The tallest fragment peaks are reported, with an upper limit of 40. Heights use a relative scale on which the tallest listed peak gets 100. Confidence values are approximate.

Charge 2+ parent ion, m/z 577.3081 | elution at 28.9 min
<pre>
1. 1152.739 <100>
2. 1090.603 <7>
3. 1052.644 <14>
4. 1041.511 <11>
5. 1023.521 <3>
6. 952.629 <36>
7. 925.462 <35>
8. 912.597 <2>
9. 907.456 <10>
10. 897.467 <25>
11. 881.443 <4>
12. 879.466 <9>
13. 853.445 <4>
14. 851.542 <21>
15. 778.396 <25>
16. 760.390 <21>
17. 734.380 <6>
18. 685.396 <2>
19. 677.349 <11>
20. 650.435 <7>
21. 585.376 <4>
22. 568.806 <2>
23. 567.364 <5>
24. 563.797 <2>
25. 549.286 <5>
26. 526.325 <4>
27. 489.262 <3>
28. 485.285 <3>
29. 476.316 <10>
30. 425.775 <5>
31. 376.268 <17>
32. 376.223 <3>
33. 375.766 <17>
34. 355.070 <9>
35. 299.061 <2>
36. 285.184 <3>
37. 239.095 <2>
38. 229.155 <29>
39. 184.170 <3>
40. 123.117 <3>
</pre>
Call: RPASHQTFPL
Assignment confidence: fairly confident
Other contenders: none
Modified residues: none; Precursor error: -2.0 ppm; Backbone bonds with an ion: 4 of 9; Measured neutral mass: 1152.602 Da; Order taken from the database: R1-H5, P9-L10
Labelled peaks: b8 925.462, y2 229.155, b7 778.396, a8 897.467, b7-H2O 760.390, b6 677.349, b8-H2O 907.456, b5 549.286, y3 376.223

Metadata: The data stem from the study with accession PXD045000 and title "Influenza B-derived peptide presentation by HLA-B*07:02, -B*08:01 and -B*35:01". The sample was sourced from Homo sapiens. The peptides were not produced by a protease digestion step. Instrument: Q Exactive.